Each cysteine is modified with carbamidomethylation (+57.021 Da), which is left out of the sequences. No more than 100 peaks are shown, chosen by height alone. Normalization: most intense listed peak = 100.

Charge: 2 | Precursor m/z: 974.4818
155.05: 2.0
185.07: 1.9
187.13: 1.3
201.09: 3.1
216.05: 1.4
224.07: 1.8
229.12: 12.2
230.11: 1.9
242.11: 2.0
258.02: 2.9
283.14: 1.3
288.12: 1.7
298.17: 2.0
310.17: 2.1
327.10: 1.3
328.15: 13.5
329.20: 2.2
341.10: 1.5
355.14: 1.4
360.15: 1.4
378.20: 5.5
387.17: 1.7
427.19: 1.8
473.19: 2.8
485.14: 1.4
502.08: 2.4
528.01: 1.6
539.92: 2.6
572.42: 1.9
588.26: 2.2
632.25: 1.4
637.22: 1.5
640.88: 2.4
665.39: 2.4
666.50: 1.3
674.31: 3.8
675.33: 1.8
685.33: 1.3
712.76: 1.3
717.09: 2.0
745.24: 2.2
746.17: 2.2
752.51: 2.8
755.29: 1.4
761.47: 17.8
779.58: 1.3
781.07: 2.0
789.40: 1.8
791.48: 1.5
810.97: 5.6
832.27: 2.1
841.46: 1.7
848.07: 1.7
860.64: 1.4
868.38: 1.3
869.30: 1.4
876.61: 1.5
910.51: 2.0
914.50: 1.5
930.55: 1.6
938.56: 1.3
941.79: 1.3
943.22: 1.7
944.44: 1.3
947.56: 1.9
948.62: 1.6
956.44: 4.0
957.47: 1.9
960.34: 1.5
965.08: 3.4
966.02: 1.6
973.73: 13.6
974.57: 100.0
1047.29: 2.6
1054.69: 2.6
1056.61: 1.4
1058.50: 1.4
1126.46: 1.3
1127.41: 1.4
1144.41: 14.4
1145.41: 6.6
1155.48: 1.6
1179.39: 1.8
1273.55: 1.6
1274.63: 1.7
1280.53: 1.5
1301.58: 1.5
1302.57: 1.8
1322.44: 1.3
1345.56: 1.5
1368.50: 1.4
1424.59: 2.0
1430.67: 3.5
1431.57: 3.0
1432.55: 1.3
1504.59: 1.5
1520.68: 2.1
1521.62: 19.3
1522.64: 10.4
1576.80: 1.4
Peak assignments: 185.07 = y1, 298.17 = y2, 674.31 = y5, 789.40 = y6, 960.34 = y8, 1047.29 = y9, 1144.41 = y10, 1280.53 = y11, 640.88 = y11++, 1424.59 = y13, 712.76 = y13++, 1521.62 = y14, 810.97 = y15++, 229.12 = b2, 328.15 = b3, 1274.63 = b13, 943.22 = y8-NH3, 1126.46 = y10-H2O, 1127.41 = y10-NH3, 310.17 = b3-H2O, 201.09 = a2, 761.47 = y14++ or b15++, 675.33 = y5 isotope, 1145.41 = y10 isotope, 1522.64 = y14 isotope
Possible identities:
1. DLVVPGSK(+8)PSGNDSCELR(+10) (near certain)
PTMs: a heavy SILAC label on K8 and a heavy SILAC label on R18
Elemental formula: C67[13C]12H132N18[15N]6O30S
Calculated mass: 1946.9487 Da
Intensity explained: 35%
From protein: Dual specificity protein kinase TTK (TTK, P33981)
Residues: 308-325
Species: Homo sapiens

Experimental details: The sample was prepared from Homo sapiens. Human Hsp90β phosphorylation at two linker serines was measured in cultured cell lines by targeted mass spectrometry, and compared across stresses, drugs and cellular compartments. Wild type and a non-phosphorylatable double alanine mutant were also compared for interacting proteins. Run on Orbitrap Fusion. Fragments were measured at unit resolution, so match them within 0.5 m/z.